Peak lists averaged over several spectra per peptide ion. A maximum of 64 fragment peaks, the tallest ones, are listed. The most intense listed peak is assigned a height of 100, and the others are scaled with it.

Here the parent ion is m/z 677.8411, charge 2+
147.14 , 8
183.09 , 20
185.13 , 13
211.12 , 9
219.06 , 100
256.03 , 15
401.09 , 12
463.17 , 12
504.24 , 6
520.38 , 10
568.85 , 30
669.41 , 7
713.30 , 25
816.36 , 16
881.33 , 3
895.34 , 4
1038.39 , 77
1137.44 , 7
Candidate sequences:
1. FAVPLDHSSPER (about even, 60%)
Peak identities: 219.06 -> b2, 568.85 -> y10(2+), 401.09 -> y3

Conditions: Biological source: Zea mays. Fragmentation was done with HCD. MS2 resolution: low (0.5 m/z tolerance).